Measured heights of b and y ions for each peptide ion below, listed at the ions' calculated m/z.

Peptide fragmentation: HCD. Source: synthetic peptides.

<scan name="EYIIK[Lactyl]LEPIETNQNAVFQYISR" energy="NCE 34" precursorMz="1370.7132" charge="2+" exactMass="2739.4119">
<productMz>175.119 262.151 293.113 406.197 519.281 719.397 813.425 912.494 1097.574 1440.723 1779.902</productMz>
<height>640 218 814 588 244 163 387 226 168 224 1000</height>
<assignment>"y1+" "y2+" "b2+" "b3+" "b4+" "b5+" "y6+" "y7+" "y9+" "y12+" "y15+"</assignment>
</scan>

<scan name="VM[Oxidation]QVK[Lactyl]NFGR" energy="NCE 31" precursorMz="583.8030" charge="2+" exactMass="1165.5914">
<productMz>175.119 232.140 247.111 375.170 379.209 396.722 460.751 474.238 493.252 534.269 674.354 693.368 792.436 920.495 1067.530</productMz>
<height>242 106 486 212 102 21 33 36 292 177 7 563 457 1000 13</height>
<assignment>"y1+" "y2+" "b2+" "b3+" "y3+" "y6++" "y7++" "b4+" "y4+" "y8++" "b5+" "y5+" "y6+" "y7+" "y8+"</assignment>
</scan>

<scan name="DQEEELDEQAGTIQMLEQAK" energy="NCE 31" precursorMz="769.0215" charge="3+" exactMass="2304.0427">
<productMz>147.113 218.150 244.093 346.208 373.135 475.251 480.763 502.178 531.287 588.335 631.221 719.376 744.305 847.434 859.332 960.518 988.374 1061.566 1116.433 1118.587 1189.625 1317.683 1345.539</productMz>
<height>654 556 795 189 468 809 29 233 37 1000 399 451 372 378 307 84 74 119 38 440 259 20 27</height>
<assignment>"y1+" "y2+" "b2+" "y3+" "b3+" "y4+" "y8++" "b4+" "y9++" "y5+" "b5+" "y6+" "b6+" "y7+" "b7+" "y8+" "b8+" "y9+" "b9+" "y10+" "y11+" "y12+" "b12+"</assignment>
</scan>

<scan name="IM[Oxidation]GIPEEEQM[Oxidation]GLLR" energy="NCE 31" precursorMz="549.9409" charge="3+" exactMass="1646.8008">
<productMz>175.119 201.147 229.658 261.127 288.203 303.176 318.148 367.205 401.287 431.232 458.309 605.344 657.328 733.403 786.370 862.445 915.413 991.488 1120.530 1217.583</productMz>
<height>910 125 54 432 336 103 484 68 108 1000 895 673 384 404 106 57 65 118 56 73</height>
<assignment>"y1+" "y3++" "y4++" "b2+" "y2+" "y5++" "b3+" "y6++" "y3+" "b4+" "y4+" "y5+" "b6+" "y6+" "b7+" "y7+" "b8+" "y8+" "y9+" "y10+"</assignment>
</scan>

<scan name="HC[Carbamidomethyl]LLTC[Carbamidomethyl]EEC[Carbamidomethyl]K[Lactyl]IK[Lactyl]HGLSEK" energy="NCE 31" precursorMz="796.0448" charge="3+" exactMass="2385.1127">
<productMz>138.581 147.113 182.097 262.636 276.155 363.187 492.280 533.293 592.338 858.891 870.468 955.932 983.552 988.477 1125.034 1183.668 1203.459</productMz>
<height>63 1000 108 25 456 557 74 329 35 76 743 97 612 27 109 83 118</height>
<assignment>"y2++" "y1+" "y3++" "b4++" "y2+" "y3+" "y8++" "y5+" "y9++" "b12++" "y7+" "b14++" "y8+" "y15++" "y17++" "y9+" "b9+"</assignment>
</scan>

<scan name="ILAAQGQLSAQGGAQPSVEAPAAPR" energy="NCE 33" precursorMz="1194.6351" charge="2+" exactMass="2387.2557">
<productMz>175.119 227.175 272.172 298.213 343.209 369.250 414.246 497.308 511.299 554.330 582.336 682.388 711.378 795.472 810.447 882.504 897.479 994.532 1122.590 1193.627 1250.649 1307.670 1435.729 1506.766 1593.798 1706.882 1891.962</productMz>
<height>64 128 297 166 76 73 30 44 448 49 374 106 170 62 58 38 63 1000 145 79 148 469 224 262 413 136 94</height>
<assignment>"y1+" "b2+" "y2+" "b3+" "y3+" "b4+" "y4+" "b5+" "y5+" "b6+" "y6+" "b7+" "y7+" "b8+" "y8+" "b9+" "y9+" "y10+" "y11+" "y12+" "y13+" "y14+" "y15+" "y16+" "y17+" "y18+" "y20+"</assignment>
</scan>

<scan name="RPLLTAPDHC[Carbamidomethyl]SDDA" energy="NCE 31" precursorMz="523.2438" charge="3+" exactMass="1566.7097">
<productMz>205.082 254.161 291.192 326.711 367.245 407.141 410.132 458.659 480.329 501.280 567.172 581.295 581.377 624.811 652.414 682.325 704.230 739.838 749.467 864.494 916.310 987.347 1001.553</productMz>
<height>302 12 71 37 149 9 18 170 120 278 49 569 314 21 339 246 20 1000 24 145 133 50 14</height>
<assignment>"y2+" "b2+" "b5++" "b6++" "b3+" "y4+" "y7++" "y8++" "b4+" "b9++" "y5+" "b10++" "b5+" "b11++" "b6+" "b12++" "y6+" "b13++" "b7+" "b8+" "y8+" "y9+" "b9+"</assignment>
</scan>

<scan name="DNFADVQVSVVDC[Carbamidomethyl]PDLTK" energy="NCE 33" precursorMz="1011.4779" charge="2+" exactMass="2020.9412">
<productMz>147.113 230.077 248.160 377.146 476.271 563.210 573.324 733.355 848.382 947.450 1046.519 1133.551 1232.619</productMz>
<height>223 1000 105 473 139 166 555 235 136 177 129 587 154</height>
<assignment>"y1+" "b2+" "y2+" "b3+" "y4+" "b5+" "y5+" "y6+" "y7+" "y8+" "y9+" "y10+" "y11+"</assignment>
</scan>

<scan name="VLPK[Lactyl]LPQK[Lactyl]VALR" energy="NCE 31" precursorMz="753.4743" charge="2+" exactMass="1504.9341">
<productMz>175.119 213.160 288.203 310.213 359.240 442.272 458.309 498.814 510.329 598.872 623.413 647.398 658.425 703.940 786.483 883.536 996.620 1048.640 1196.736 1293.789</productMz>
<height>181 101 26 12 27 32 39 18 65 32 32 828 29 10 22 1000 343 2 54 233</height>
<assignment>"y1+" "b2+" "y2+" "b3+" "y3+" "y7++" "y4+" "y8++" "b4+" "y9++" "b5+" "y10++" "y5+" "y11++" "y6+" "y7+" "y8+" "b8+" "y9+" "y10+"</assignment>
</scan>

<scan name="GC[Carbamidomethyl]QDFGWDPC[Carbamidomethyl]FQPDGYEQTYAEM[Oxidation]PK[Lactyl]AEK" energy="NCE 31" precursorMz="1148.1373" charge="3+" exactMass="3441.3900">
<productMz>147.113 276.155 346.118 347.193 396.202 461.145 496.242 547.309 608.213 644.361 665.235 791.397 920.439 972.930 991.477 1154.540 1255.588 1383.646 1418.099 1512.689 1944.853</productMz>
<height>344 271 123 299 49 83 143 190 62 1000 479 324 557 290 931 210 360 196 13 196 319</height>
<assignment>"y1+" "y2+" "b3+" "y3+" "y6++" "b4+" "y8++" "y4+" "b5+" "y5+" "b6+" "y6+" "y7+" "y16++" "y8+" "y9+" "y10+" "y11+" "y23++" "y12+" "y16+"</assignment>
</scan>

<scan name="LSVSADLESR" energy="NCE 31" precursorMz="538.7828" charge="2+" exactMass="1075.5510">
<productMz>175.119 201.123 262.151 300.192 310.156 345.674 387.224 389.190 391.194 438.725 504.278 573.288 619.305 690.342 777.374 876.442 963.474</productMz>
<height>235 387 186 32 1 6 8 40 84 19 189 13 232 344 1000 468 318</height>
<assignment>"y1+" "b2+" "y2+" "b3+" "y5++" "y6++" "b4+" "y7++" "y3+" "y8++" "y4+" "b6+" "y5+" "y6+" "y7+" "y8+" "y9+"</assignment>
</scan>

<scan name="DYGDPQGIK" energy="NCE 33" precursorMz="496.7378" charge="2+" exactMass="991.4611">
<productMz>147.113 260.197 279.098 317.218 336.119 542.330 657.357 714.378 877.441</productMz>
<height>297 142 129 164 48 1000 78 561 22</height>
<assignment>"y1+" "y2+" "b2+" "y3+" "b3+" "y5+" "y6+" "y7+" "y8+"</assignment>
</scan>

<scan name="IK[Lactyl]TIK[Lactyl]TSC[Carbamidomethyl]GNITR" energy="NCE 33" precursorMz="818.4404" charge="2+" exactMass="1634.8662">
<productMz>175.119 276.167 314.207 389.251 415.255 560.315</productMz>
<height>292 170 1000 115 877 104</height>
<assignment>"y1+" "y2+" "b2+" "y3+" "b3+" "y5+"</assignment>
</scan>

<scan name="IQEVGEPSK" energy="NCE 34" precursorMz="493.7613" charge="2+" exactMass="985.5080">
<productMz>147.113 234.145 242.150 308.669 331.198 371.193 437.219 460.240 470.261 517.262 616.330 656.325 745.373 873.431</productMz>
<height>84 76 278 27 1000 95 14 43 6 322 290 5 602 138</height>
<assignment>"y1+" "y2+" "b2+" "y6++" "y3+" "b3+" "y8++" "y4+" "b4+" "y5+" "y6+" "b6+" "y7+" "y8+"</assignment>
</scan>